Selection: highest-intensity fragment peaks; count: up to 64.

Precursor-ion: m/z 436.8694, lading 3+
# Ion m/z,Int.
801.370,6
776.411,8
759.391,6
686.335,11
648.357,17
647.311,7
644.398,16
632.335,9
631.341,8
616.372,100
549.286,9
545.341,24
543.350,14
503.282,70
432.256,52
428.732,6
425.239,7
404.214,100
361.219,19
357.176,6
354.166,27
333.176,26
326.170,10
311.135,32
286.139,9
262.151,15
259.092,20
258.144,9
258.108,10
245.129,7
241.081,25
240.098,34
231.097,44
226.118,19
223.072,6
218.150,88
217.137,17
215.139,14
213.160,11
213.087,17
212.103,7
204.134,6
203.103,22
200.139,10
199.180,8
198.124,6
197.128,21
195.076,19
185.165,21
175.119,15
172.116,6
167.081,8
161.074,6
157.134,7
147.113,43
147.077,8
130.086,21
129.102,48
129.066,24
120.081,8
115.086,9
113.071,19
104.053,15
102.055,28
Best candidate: MLMAAGDKDGDGK (prob. 90%)
Elemental formula: C52H89N15O20S2
Theoretical neutral mass: 1307.5850 Da
Backbone bonds with an ion: 3 of 12
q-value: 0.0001
Species: Homo sapiens
Neutral mass: 1307.586 Da
Marked peaks: 104.053: imm M; 129.102: y1-H2O; 130.086: y1-NH3; 147.113: y1; 204.134: y2; 217.137: a2; 245.129: b2; 801.370: b8-NH3

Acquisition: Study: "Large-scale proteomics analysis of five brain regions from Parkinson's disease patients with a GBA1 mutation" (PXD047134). The analysed material came from Homo sapiens. Sample details: material: brain tissue; clinical group: idiopathic Parkinson's disease. Digestion was done with trypsin. The mass spectrometer used was Q Exactive HF, with HCD as the fragmentation method.